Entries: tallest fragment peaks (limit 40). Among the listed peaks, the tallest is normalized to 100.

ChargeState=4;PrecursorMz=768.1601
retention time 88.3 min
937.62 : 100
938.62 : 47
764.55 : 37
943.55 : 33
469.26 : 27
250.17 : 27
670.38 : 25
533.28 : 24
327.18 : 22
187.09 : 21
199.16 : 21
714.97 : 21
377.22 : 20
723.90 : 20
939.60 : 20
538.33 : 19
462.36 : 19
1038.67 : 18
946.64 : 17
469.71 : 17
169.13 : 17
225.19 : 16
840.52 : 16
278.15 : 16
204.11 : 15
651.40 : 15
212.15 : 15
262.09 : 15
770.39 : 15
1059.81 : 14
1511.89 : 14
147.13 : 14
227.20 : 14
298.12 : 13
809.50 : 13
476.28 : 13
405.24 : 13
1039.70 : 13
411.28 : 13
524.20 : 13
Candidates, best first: {"LLSHSLLVTLAC[+57.0215]HLPNDFTPAVHASLDK": 0.99}
Modifications: carbamidomethylation on C12; Elemental formula: C138H221N37O40S; Theoretical neutral mass: 3068.6117 Da; Error: -0.1 ppm; Matched intensity: 56%; Order not shown by the fragments: S3-S5, V8-L14, P15-F18, A21-V22, S25-L26
Labelled peaks:
mz,ion
147.13,y1
199.16,a2
227.20,b2
262.09,y2
462.36,y4
469.26,y9++
533.28,y5
538.33,b5
651.40,b6
670.38,y6
764.55,b7
840.52,y8
937.62,y9
938.62,y9 13C
946.64,b9-H2O
1038.67,y10
1039.70,y10 13C
1059.81,b10-H2O
1511.89,y14

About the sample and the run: Enzyme used for proteolysis: trypsin. Fragmentation technique: HCD. Expect fragment mass errors of up to 0.5 m/z.